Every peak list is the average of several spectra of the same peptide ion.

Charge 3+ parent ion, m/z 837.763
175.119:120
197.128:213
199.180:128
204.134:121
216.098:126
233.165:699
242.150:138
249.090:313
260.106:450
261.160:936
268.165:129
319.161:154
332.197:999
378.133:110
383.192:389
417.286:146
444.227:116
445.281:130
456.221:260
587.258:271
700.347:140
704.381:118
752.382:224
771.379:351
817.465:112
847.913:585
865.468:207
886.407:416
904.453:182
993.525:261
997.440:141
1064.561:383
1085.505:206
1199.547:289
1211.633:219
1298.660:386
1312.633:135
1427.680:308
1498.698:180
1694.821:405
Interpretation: LFAIMQLPVADINAQN[+0.9840]AIMHDGK
Confidence: confident, 99%
Next best: n/a
Mods: deamidation on N16 | Intensity explained: 75% | Bonds covered: 16 of 22 | Taxon: Escherichia coli
Fragment assignments:
175.119:120 "?"
197.128:213 "PV internal"
199.180:128 "?"
204.134:121 "y2"
216.098:126 "?"
233.165:699 "a2"
242.150:138 "QL internal"
249.090:313 "?"
260.106:450 "MQ internal"
261.160:936 "b2"
268.165:129 "PVA internal"
319.161:154 "y3"
332.197:999 "b3"
378.133:110 "?"
383.192:389 "PVAD internal"
417.286:146 "a4"
444.227:116 "AIMQ internal"
445.281:130 "b4"
456.221:260 "y4"
587.258:271 "y5"
700.347:140 "y6"
704.381:118 "b6"
752.382:224 "?"
771.379:351 "y7"
817.465:112 "b7"
847.913:585 "y16++"
865.468:207 "?"
886.407:416 "y8"
904.453:182 "y17++"
993.525:261 "?"
997.440:141 "y9-NH3"
1064.561:383 "?"
1085.505:206 "y10"
1199.547:289 "y11"
1211.633:219 "?"
1298.660:386 "?"
1312.633:135 "y12"
1427.680:308 "?"
1498.698:180 "y14"
1694.821:405 "y16"

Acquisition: The sample was prepared from Escherichia coli. Which fragmentation method? HCD.